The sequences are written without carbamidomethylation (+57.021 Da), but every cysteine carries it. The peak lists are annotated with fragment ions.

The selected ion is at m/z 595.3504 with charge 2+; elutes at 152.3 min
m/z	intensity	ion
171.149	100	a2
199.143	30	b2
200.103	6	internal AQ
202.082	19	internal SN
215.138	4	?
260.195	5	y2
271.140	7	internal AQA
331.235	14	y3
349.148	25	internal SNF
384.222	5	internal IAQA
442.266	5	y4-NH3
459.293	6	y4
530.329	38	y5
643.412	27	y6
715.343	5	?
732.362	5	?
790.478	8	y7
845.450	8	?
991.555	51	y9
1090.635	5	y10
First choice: VVSNFIAQALK (confidence 99%)
Mods: none; Monoisotopic mass: 1188.6867 Da; Error: -0.3 ppm; Intensity explained: 94%; Bond coverage: 8 of 10; Order not fixed by the main ion series: S3-N4, L10-K11

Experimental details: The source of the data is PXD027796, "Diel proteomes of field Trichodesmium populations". Experimental condition: organism: Trichodesmium; material: colonies of mixed morphology; setting: open ocean surface, subtropical Atlantic; extract: SDS protein extract, tryptic digest. Proteins were proteolysed with trypsin. Source instrument: Q Exactive HF.